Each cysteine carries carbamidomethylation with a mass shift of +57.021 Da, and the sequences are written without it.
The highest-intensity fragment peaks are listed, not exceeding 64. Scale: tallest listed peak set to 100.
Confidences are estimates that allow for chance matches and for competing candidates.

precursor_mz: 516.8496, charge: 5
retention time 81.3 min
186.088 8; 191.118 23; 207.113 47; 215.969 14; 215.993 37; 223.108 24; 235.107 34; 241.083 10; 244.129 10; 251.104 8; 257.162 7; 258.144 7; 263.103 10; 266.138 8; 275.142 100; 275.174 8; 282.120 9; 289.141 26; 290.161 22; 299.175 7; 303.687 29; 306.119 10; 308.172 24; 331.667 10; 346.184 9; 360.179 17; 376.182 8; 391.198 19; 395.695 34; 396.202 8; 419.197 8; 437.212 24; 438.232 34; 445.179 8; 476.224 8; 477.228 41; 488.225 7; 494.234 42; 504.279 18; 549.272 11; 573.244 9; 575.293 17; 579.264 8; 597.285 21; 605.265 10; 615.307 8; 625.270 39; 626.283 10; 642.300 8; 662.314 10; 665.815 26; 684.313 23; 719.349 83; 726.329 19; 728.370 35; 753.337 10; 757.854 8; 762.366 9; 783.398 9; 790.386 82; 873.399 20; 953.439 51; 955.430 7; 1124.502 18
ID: GLHEGMQEEIKDFIYAGSHYQK
P(correct): 99%
Modified residues: none | Share of listed intensity explained: 59% | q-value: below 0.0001 | Taxon: Streptococcus mutans | Measured neutral mass: 2579.212 Da
Matched peaks: 207.113 YA-CO internal; 235.107 YA internal; 244.129 KD internal; 257.162 y2-H2O; 258.144 y2-NH3; 263.103 DF internal; 275.174 y2; 282.120 GSH internal; 290.161 b3-H2O; 308.172 b3; 331.667 y5^2; 360.179 y6^2; 391.198 KDF internal; 395.695 y7^2; 419.197 b4-H2O; 437.212 b4; 438.232 y3; 445.179 GSHY internal; 476.224 b5-H2O; 477.228 y8^2; 494.234 b5; 504.279 IKDF internal; 575.293 y4; 625.270 b6; 662.314 y5; 684.313 b12^2; 719.349 y6; 753.337 b7; 757.854 b13^2; 790.386 y7; 953.439 y8; 1124.502 b10

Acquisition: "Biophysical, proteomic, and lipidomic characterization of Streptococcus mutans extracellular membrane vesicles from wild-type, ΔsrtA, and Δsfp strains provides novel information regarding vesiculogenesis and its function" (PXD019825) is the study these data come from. In terms of species, the sample is from Streptococcus mutans serotype C. Recorded for this sample: material: cytoplasmic membrane; medium: Terleckyj defined medium; genotype: wild type. Proteins were cut into peptides with trypsin. Instrument of acquisition: Q Exactive HF.